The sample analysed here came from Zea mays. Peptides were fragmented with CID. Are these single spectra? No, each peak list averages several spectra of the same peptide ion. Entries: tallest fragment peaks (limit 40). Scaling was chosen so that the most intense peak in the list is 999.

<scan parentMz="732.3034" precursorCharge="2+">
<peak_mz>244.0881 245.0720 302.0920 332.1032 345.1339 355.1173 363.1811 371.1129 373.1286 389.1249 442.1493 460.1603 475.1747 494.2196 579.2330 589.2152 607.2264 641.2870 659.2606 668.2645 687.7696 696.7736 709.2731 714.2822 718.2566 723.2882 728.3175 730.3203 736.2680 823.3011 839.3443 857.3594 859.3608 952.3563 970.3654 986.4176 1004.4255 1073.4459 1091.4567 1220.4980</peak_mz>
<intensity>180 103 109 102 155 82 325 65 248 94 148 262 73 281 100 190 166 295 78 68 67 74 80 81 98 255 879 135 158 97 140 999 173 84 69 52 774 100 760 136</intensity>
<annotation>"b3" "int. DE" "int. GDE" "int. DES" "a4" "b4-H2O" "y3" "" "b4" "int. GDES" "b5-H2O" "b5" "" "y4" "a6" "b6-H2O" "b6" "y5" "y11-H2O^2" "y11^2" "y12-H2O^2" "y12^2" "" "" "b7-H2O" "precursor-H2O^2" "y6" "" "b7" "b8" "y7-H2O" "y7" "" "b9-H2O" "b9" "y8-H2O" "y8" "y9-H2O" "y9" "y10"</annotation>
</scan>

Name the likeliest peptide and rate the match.
  AGDESFESFMSEK: high

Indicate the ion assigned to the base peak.
Assignment for m/z 857.3594: y7, i.e. the last 7 residues (ESFMSEK), charge 1+.